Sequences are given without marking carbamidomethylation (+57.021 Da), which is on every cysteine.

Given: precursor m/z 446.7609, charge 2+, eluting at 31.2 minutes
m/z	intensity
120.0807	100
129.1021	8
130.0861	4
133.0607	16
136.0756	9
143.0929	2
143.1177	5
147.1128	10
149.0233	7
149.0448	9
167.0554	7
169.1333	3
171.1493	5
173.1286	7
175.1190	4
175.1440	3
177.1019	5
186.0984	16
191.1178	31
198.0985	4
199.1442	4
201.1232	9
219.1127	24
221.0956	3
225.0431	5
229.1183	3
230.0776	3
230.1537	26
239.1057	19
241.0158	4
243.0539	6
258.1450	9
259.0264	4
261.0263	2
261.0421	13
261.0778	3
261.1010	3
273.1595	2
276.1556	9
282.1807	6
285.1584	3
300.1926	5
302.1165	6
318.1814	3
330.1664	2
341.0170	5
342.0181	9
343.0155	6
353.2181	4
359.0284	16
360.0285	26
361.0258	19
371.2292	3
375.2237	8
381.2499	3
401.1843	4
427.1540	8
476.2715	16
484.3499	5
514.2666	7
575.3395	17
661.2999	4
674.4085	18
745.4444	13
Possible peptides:
  FAVVTVEK [almost certain]
Modifications: none
Formula: C42H69N9O12
Bonds covered: 7 of 7
From protein: Serine/threonine-protein kinase Nek9 (NEK9, Q8TD19)
Protein positions: 381-388
Observed mass: 891.507 Da
Order taken from the database: none
Assigned peaks: 120.0807 (imm F), 191.1178 (a2), 219.1127 (b2), 674.4085 (y6), 575.3395 (y5), 476.2715 (y4), 745.4444 (y7), 147.1128 (y1), 276.1556 (y2), 201.1232 (internal VT), 258.1450 (y2-H2O), 375.2237 (y3), 129.1021 (y1-H2O), 173.1286 (internal VT-CO), 282.1807 (internal VVT-H2O), 171.1493 (internal VV-CO), 300.1926 (internal VVT), 130.0861 (y1-NH3), 199.1442 (internal VV), 229.1183 (internal VE), 318.1814 (b3), 371.2292 (internal AVVT), 330.1664 (internal TVE)

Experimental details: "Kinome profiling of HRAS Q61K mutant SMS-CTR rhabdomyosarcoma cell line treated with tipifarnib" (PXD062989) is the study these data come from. The biological material was derived from Homo sapiens. Conditions of this sample: strain: SMS-CTR; material: rhabdomyosarcoma cell line; genotype: HRAS Q61K mutant; extract: multiplexed kinase inhibitor bead enrichment. Protein digestion was performed with trypsin. MS instrument: Q Exactive HF | fragmentation: HCD.